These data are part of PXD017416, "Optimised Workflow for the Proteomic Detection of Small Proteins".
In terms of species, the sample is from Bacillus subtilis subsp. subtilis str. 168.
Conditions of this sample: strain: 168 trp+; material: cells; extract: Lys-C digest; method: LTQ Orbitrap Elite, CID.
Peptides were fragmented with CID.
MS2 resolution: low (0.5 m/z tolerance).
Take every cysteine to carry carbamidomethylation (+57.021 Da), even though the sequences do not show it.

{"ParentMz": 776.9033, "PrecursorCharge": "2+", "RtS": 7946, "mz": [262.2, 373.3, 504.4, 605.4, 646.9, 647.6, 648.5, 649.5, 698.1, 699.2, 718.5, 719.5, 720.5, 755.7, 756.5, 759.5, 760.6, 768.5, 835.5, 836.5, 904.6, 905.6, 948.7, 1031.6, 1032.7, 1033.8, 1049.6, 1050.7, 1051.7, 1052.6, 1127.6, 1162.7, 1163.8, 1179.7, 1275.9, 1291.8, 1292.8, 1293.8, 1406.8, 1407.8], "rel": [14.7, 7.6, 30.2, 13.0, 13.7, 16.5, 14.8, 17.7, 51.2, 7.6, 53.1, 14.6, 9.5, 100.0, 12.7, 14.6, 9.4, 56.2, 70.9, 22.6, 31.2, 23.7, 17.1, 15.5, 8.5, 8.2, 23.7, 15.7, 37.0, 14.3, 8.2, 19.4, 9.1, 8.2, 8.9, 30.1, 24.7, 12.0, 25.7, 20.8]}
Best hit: (+43.01)-ILRMYDLTLEDK (confidence 0.80)
Neutral mass: 1551.792 Da
Assigned peaks:
- y2, 262.2
- y4, 504.4
- y5, 605.4
- y6, 718.5
- y9, 1127.6
- b5, 720.5
- b6, 835.5
- b7, 948.7
- b8, 1049.6
- b9, 1162.7
- b10, 1291.8
- b11, 1406.8
- y3-H2O, 373.3
- b8-H2O, 1031.6
- y6 iso1, 719.5
- b6 iso1, 836.5
- b8-H2O iso1, 1032.7
- b8 iso1, 1050.7
- b9 iso1, 1163.8
- b10 iso1, 1292.8
- b11 iso1, 1407.8